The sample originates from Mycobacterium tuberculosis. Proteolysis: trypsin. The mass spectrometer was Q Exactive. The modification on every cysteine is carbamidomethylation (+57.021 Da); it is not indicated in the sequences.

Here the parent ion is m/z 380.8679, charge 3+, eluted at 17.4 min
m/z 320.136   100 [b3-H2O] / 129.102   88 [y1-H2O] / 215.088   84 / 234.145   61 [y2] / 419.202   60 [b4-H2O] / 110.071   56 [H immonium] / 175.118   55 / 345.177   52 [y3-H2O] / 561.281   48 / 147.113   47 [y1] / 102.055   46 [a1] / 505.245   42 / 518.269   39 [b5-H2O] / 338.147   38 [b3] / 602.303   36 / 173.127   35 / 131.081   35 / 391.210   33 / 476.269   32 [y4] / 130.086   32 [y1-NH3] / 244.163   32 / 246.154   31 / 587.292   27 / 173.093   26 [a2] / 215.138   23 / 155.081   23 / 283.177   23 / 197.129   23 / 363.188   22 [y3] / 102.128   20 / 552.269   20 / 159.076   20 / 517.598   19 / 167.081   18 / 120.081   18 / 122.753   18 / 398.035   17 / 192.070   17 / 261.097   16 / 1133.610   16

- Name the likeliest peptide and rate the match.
  EAHVVELESK
Est. probability: 99%

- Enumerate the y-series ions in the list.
  y1, y2, y3 and y4.

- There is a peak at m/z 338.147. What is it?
  m/z 338.147 is labelled b3, which refers to the first 3 residues (EAH), charge 1+.